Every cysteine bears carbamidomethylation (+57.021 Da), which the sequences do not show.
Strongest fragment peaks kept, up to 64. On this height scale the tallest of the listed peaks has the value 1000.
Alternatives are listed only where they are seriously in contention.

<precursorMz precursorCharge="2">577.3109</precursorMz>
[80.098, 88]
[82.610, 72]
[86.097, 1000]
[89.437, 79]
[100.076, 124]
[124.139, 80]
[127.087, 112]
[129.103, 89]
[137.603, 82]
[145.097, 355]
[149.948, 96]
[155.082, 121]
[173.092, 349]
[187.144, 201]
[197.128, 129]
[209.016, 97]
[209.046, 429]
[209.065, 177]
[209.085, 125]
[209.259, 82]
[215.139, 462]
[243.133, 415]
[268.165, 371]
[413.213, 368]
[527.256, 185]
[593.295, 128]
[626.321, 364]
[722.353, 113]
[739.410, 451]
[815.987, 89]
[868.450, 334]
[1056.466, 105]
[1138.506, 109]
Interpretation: ATLELVNHEK
Confidence: 99%
Could also be: none close
Modified residues: none; Chemical formula: C50H84N14O17; Matched intensity: 70%; Protein's organism: Felis catus; Measured neutral mass: 1152.607 Da; Stretches of unproven order: A1-T2, H8-K10
Assigned peaks: {"86.10": "imm L/I", "215.14": "internal TL", "739.41": "y6", "243.13": "internal LE", "268.17": "b3-H2O", "413.21": "y3", "626.32": "y5", "145.10": "a2", "173.09": "b2", "868.45": "y7", "187.14": "internal TL-CO", "527.26": "y4", "197.13": "internal TL-H2O", "155.08": "b2-H2O", "129.10": "y1-H2O"}

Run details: The sample was taken from Felis catus. Resource study building a PeptideAtlas of the domestic cat proteome from immortalized feline cell lines, several tissues and serum using DDA proteomics. Tissues come from a single healthy cat, acquired as technical replicate runs; the aim is identification coverage, not comparison between groups. Conditions of this sample: material: brain tissue; health: healthy. Protease: trypsin. Spectra from Q Exactive HF, fragmentation method HCD.